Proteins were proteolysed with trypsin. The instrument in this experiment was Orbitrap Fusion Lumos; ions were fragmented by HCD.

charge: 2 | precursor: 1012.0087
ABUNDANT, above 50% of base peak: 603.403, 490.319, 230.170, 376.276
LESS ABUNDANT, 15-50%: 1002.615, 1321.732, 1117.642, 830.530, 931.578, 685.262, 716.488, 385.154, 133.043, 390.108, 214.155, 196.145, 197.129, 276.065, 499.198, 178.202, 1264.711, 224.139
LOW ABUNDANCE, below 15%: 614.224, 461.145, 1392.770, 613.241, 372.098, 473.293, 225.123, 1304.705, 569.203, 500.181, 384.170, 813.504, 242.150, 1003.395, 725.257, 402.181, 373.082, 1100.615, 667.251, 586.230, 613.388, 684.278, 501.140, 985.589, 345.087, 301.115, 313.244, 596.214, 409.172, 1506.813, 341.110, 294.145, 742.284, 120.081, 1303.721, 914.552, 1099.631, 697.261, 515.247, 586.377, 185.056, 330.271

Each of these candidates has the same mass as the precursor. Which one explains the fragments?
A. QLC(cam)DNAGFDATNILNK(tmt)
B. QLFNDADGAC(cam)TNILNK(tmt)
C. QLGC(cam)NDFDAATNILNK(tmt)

Result: A, QLC(cam)DNAGFDATNILNK(tmt). b and y ions that find a matching peak: 14 for A, 7 for B and 8 for C.

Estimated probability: 99%
Assignments: 376.276 y1 | 490.319 y2 | 603.403 y3 | 716.488 y4 | 830.530 y5 | 931.578 y6 | 1002.615 y7 | 1117.642 y8 | 1264.711 y9 | 1321.732 y10 | 1392.770 y11 | 1506.813 y12 | 242.150 b2 | 402.181 b3 | 473.293 y2-NH3 | 586.377 y3-NH3 | 813.504 y5-NH3 | 914.552 y6-NH3 | 985.589 y7-NH3 | 1099.631 y8-H2O | 1100.615 y8-NH3 | 1303.721 y10-H2O | 1304.705 y10-NH3 | 224.139 b2-H2O | 225.123 b2-NH3 | 384.170 b3-H2O | 385.154 b3-NH3 | 499.198 b4-H2O | 500.181 b4-NH3 | 613.241 b5-H2O | 614.224 b5-NH3 | 684.278 b6-H2O | 685.262 b6-NH3 | 742.284 b7-NH3 | 1003.395 b9-H2O | 214.155 a2 | 276.065 C(cam)D internal | 301.115 DNA internal | 390.108 C(cam)DN internal | 461.145 C(cam)DNA internal | 120.081 immonium F | 133.043 immonium C(cam) | 230.170 whole tag